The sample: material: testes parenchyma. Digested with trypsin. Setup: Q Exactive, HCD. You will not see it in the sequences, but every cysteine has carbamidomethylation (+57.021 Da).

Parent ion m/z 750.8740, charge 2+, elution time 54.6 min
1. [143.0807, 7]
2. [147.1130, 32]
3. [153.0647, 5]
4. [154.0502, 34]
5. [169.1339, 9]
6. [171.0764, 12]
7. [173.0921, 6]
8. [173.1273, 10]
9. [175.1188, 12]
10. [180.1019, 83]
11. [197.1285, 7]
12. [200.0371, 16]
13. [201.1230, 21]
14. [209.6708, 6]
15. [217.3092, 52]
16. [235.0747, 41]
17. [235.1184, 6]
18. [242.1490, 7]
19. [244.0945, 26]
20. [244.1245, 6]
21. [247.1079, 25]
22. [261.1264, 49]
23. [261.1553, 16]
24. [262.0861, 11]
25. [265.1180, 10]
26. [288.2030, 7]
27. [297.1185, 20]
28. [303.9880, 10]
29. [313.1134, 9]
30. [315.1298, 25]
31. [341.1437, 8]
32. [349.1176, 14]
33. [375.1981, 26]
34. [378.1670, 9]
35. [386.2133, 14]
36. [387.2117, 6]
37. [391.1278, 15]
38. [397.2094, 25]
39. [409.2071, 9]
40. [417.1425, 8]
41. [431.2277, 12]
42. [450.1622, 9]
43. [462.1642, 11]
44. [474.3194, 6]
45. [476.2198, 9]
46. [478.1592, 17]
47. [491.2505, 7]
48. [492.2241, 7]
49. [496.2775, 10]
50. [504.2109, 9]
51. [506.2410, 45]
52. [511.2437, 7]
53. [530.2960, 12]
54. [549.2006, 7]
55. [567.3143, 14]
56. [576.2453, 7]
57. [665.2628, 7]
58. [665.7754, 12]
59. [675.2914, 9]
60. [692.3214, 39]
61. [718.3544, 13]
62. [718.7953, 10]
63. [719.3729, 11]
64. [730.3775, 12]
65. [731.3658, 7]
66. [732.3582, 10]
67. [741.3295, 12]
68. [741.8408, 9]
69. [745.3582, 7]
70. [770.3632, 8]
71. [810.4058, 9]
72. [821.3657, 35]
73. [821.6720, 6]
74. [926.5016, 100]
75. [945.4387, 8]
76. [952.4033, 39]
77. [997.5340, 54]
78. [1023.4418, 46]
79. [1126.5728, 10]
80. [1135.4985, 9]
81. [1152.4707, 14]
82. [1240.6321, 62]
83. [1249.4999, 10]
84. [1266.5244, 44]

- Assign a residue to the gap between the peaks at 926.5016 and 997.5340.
  The observed gap, 71.0324, agrees with the residue mass of alanine (A), 71.0371.

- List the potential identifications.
  LM[Oxidation]NEAPVYAVYSK (prob. 99%)

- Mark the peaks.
  - y1, 147.1130
- b2-64, 197.1285
- b2, 261.1264
- int NEA-18, 297.1185
- int NEA, 315.1298
- int M[Oxidation]NE, 391.1278
- y3, 397.2094
- int APVY, 431.2277
- int M[Oxidation]NEA, 462.1642
- a4, 476.2198
- y4, 496.2775
- b4, 504.2109
- int PVYAV, 530.2960
- y5, 567.3143
- y6, 730.3775
- y8, 926.5016
- y9, 997.5340
- y10, 1126.5728
- y11, 1240.6321

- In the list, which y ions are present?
  y1, y3, y4, y5, y6, y8, y9, y10 and y11.

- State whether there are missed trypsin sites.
  Count: 0.

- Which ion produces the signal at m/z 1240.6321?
  Peak at m/z 1240.6321, assigned y11: the last 11 residues (NEAPVYAVYSK), charge 1+.